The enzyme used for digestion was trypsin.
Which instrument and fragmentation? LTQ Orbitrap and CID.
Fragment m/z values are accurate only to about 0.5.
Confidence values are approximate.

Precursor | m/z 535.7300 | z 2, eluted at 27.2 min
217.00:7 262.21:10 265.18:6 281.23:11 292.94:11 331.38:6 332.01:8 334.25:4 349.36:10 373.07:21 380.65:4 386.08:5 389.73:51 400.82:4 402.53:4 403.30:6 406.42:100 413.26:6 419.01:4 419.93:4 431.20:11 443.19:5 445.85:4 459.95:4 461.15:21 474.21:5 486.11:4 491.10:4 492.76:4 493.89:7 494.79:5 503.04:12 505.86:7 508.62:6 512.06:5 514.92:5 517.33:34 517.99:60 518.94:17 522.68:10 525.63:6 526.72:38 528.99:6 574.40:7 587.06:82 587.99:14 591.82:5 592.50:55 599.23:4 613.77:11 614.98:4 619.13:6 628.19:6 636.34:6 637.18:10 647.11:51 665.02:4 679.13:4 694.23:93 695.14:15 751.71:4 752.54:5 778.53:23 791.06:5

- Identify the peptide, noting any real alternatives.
  EYWGEGSSR
Est. probability: 98%

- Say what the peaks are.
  {"262.21": "y2", "349.36": "y3", "406.42": "y4", "592.50": "y6", "778.53": "y7", "389.73": "y7^2", "331.38": "y3-H2O", "574.40": "y6-H2O", "461.15": "b3-H2O", "265.18": "a2", "526.72": "p-H2O^2"}

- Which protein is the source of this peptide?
  IMP dehydrogenase (CPZ25_008460, A0A4P9C9K0), residues 404 to 412.

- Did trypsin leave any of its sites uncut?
  No, none.

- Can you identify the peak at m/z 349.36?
  The ion y3 accounts for m/z 349.36: the last 3 residues (SSR), charge 1+.